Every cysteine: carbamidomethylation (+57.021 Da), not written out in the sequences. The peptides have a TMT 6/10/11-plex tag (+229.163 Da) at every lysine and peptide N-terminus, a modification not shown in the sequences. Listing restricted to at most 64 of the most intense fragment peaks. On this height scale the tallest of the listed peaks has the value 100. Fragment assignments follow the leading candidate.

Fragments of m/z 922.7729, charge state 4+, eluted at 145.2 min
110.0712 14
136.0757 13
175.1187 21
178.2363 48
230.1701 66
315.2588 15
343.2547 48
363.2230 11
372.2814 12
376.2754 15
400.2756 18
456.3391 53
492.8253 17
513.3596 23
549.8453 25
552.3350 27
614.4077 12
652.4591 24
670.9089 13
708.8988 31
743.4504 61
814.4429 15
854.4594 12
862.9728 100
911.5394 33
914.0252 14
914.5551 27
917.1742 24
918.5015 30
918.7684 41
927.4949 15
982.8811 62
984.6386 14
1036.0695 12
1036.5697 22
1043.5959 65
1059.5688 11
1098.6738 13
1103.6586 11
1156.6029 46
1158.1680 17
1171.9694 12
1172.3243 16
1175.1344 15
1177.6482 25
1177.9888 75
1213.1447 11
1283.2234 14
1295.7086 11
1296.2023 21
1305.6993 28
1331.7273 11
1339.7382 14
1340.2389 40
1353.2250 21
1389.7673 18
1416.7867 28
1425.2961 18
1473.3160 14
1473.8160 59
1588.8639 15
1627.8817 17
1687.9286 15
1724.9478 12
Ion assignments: y1+ = 175.1187 | y6+ = 984.6386 | y6++ = 492.8253 | y7+ = 1098.6738 | y7++ = 549.8453 | y9++ = 670.9089 | y20++ = 1339.7382 | y23++ = 1473.3160 | b2+ = 400.2756 | b3+ = 513.3596 | b4+ = 614.4077 | b5+ = 743.4504 | b7+ = 911.5394 | b17++ = 1036.5697 | b21++ = 1295.7086 | y15-NH3++ = 1036.0695 | a2+ = 372.2814 | imm Y = 136.0757 | intact tag = 230.1701 | b21++ isotope = 1296.2023 | y20++ isotope = 1340.2389
Call: GLLTEPAVNSYLLAERDIYLENPEIKIR (0.90)
Formula: C162[13C]8H277N39[15N]2O49
Calculated mass: 3687.0653 Da
Mass error: -0.8 ppm
Intensity explained: 29%
Bonds covered: 11 of 27
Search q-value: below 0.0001
Residues the ladder does not order: G1-L2, P6-A7, N9-D17, I18-Y19, L20-E21, P23-I27
Likely interfering peptide: ILPVFDEPPNPTDVEETLKR [z=3] - b2+ = 456.3391 | b4+ = 652.4591 | b6+ = 914.5551 | b7+ = 1043.5959 | y7+ = 1103.6586 | y10+ = 1416.7867 | y12+ = 1627.8817 | y13+ = 1724.9478

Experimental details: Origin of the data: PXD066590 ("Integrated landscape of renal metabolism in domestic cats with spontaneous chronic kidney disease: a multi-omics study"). The biological source of the sample is Felis catus. Digestion enzyme: trypsin. Analysis was carried out on Orbitrap Fusion Lumos.